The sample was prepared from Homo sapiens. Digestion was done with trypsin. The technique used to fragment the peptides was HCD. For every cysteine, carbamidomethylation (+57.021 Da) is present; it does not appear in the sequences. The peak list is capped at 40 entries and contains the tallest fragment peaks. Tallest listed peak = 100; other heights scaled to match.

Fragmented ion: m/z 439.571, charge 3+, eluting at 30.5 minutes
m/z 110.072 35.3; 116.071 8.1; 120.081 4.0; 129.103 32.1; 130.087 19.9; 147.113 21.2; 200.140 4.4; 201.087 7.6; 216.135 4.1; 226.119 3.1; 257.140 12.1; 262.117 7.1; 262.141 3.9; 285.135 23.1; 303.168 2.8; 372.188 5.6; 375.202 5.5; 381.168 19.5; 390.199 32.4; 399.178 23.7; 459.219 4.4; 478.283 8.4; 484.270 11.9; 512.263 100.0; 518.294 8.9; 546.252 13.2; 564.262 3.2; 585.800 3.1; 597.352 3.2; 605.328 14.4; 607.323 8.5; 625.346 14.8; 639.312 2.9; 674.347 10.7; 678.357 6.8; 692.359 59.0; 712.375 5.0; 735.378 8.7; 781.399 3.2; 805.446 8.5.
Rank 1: HFNLLSSKGADK [0.99]
Modified residues: none | Formula: C58H93N17O18 | Calculated monoisotopic mass: 1315.6884 Da | Intensity explained: 86% | Backbone bonds with an ion: 9 of 11 | Protein match: Protein HTATIP2 (HTATIP2, Q9BUP3) | Protein positions: 126-137 | Organism: Homo sapiens | Residues the ladder does not order: H1-F2, G9-A10
What each peak is:
- 147.113: y1
- 262.141: y2
- 390.199: y4
- 518.294: y5
- 605.328: y6
- 303.168: y6²⁺
- 692.359: y7
- 805.446: y8
- 285.135: b2
- 399.178: b3
- 512.263: b4
- 625.346: b5
- 712.375: b6
- 585.800: b11²⁺
- 129.103: y1-H2O
- 130.087: y1-NH3
- 372.188: y4-H2O
- 674.347: y7-H2O
- 381.168: b3-H2O
- 781.399: b7-H2O
- 257.140: a2
- 484.270: a4
- 597.352: a5
- 216.135: SK internal
- 262.117: FN internal
- 375.202: FNL internal
- 110.072: H immonium
- 120.081: F immonium